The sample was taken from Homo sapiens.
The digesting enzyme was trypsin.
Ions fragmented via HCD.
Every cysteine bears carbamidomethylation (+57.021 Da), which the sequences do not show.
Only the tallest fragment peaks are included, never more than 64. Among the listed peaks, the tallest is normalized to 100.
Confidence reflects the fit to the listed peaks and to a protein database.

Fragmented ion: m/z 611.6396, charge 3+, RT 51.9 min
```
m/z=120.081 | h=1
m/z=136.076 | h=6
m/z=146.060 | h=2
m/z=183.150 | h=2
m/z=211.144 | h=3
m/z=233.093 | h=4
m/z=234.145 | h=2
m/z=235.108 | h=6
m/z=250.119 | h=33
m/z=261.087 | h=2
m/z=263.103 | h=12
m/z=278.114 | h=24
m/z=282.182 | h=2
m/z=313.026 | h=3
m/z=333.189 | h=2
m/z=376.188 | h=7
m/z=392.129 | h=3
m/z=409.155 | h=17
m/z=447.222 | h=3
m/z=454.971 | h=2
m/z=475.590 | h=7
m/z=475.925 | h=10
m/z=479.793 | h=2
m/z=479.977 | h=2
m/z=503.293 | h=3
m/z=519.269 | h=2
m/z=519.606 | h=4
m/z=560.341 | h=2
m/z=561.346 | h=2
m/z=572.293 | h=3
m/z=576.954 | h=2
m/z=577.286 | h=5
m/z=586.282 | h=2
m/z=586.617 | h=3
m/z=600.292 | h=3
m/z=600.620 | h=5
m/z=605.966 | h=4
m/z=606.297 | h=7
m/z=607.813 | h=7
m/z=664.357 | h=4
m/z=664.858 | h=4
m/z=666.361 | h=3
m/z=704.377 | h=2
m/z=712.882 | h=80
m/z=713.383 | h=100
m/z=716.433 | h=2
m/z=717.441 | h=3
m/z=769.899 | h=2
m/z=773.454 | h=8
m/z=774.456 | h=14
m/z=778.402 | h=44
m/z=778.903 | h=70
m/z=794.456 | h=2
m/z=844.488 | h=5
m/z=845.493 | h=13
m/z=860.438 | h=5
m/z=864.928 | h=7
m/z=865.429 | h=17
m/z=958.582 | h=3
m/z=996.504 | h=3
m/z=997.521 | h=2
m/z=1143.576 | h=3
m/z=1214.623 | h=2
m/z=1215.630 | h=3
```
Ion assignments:
333.19	y_3
503.29	y_5
666.36	y_6
794.46	y_7
996.50	y_9
1143.58	y_10
572.29	y_10^2+
1214.62	y_11
607.81	y_11^2+
664.36	y_12^2+
712.88	y_13^2+
475.59	y_13^3+
778.40	y_14^2+
519.27	y_14^3+
278.11	b_2
409.16	b_3
704.38	y_13-NH3^2+
769.90	y_14-NH3^2+
261.09	b_2-NH3
392.13	b_3-NH3
250.12	a_2
605.97	p-NH3^3+
183.15	PL-CO internal
211.14	PL internal
235.11	FS internal
282.18	PLA internal
120.08	imm. F
136.08	imm. Y
475.93	y_13^3+ M+1
606.30	p-NH3^3+ M+1
664.86	y_12^2+ M+1
713.38	y_13^2+ M+1
778.90	y_14^2+ M+1
1215.63	y_11 M+1
Sequence: NYMPLAFSDKYGLGTR
How sure: 99%
Modified residues: none; Elemental formula: C83H125N21O24S; Share of listed intensity explained: 76%; Protein match: Dynactin subunit 4 (DCTN4, Q9UJW0); Protein positions: 172-187; Taxon: Homo sapiens